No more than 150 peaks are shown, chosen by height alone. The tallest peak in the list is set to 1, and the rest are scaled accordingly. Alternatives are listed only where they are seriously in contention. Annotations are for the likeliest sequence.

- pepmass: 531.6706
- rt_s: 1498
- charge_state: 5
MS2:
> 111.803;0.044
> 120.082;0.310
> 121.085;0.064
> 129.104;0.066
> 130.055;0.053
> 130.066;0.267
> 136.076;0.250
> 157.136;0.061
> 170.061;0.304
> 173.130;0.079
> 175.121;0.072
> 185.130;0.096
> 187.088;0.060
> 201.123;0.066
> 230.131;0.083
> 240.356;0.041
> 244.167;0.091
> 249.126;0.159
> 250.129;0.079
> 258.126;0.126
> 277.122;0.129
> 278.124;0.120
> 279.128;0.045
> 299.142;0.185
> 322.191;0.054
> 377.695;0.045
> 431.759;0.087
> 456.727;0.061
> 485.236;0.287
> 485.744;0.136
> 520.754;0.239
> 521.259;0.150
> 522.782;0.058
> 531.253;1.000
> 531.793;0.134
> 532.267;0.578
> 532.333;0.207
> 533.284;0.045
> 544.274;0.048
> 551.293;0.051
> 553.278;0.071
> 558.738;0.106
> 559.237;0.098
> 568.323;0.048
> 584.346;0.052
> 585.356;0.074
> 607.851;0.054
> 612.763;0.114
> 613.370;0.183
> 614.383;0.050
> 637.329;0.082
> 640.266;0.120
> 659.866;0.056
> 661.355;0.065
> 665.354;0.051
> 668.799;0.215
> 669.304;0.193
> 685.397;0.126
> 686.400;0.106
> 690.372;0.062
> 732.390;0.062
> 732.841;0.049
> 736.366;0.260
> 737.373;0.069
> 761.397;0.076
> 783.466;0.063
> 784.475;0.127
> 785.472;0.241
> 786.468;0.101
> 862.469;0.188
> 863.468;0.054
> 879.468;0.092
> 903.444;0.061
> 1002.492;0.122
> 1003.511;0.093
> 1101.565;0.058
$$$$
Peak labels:
- imm F, 120.082
- y9^2+, 485.236
- y6-H2O, 736.366
- y10^2+, 520.754
- y10^2+ isotope, 521.259
- b9, 1002.492
- b2, 185.130
- y3^2+, 230.131
- y1, 175.121
- y6-H2O isotope, 737.373
- imm F isotope, 121.085
- a2, 157.136
- y8^2+, 456.727
- b8, 903.444
- b10, 1101.565
- y2, 322.191
- b10^2+, 551.293
- b12^2+, 665.354
- y6^2+, 377.695
Sequences that fit:
1) LAGQRDDFVVLDADVAGGTGTHHFR	0.99
Molecular formula: C115H176N36O37; Intensity explained: 23%; Bond coverage: 12 of 24; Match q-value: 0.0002; Order taken from the database: L1-A2, G3-F8, L11-D12, A13-V15, G18-T19, G20-H22

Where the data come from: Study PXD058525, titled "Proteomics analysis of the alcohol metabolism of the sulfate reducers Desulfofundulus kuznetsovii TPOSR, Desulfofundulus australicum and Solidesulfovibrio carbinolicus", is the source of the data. Recorded for this sample: material: cells; genotype: wild type; treatment: electron donor: ethanol; dose: 20 mM; medium: sulfate basal medium with cobalt and vitamin B12; time: mid-exponential phase. Enzymatic digestion was performed using trypsin. Which instrument and fragmentation? Orbitrap Exploris 480 and HCD.